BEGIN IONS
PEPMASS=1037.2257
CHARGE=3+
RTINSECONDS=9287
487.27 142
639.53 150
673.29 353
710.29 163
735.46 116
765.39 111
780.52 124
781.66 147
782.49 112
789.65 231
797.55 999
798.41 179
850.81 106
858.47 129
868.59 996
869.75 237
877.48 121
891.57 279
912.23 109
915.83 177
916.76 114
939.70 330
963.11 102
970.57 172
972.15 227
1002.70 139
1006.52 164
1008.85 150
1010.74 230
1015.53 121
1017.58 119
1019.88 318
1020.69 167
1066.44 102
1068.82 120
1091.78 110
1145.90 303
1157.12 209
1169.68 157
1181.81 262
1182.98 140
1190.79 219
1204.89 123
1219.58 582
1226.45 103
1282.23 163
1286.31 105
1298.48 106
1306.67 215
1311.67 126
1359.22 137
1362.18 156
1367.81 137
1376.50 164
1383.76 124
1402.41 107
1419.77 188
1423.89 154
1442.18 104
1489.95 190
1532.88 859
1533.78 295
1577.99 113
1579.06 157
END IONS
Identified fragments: 797.55 y_7 | 868.59 y_8 +A | 939.70 y_9 +A | 1068.82 y_10 +E | 1181.81 y_11 +I | 1577.99 y_15 | 789.65 y_15++ | 1145.90 y_22++ | 1219.58 y_23++ +F | 673.29 b_6 | 891.57 b_8 +FA | 1306.67 b_12 | 1419.77 b_13 +L | 1532.88 b_14 +I | 915.83 b_17++ +PVT | 1157.12 b_22++ | 780.52 y_7-NH3 or y_15-H2O++ | 798.41 y_7 isotope | 869.75 y_8 isotope | 1182.98 y_11 isotope | 1533.78 b_14 isotope
Ranked matches:
  [+43.0058]-IGMTQVFAENGDLIPVTVIEAAPNVVLQK | 85%
PTMs: carbamylation on the N-terminus
Chemical formula: C139H229N35O43S
Calculated mass: 3108.6529 Da
Intensity explained: 54%
Backbone bonds with an ion: 12 of 28
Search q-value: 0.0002
Residues the ladder does not order: I1-V6, E9-D12, P15-T17, P23-K29

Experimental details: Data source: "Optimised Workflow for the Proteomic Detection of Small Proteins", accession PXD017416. The sample analysed here came from Bacillus subtilis subsp. subtilis str. 168. Sample details: strain: 168 trp+; material: cells; extract: Lys-C digest; method: LTQ Orbitrap Elite, CID. Precursor fragmentation: CID. Low-resolution MS/MS; allow 0.5 m/z on fragment masses.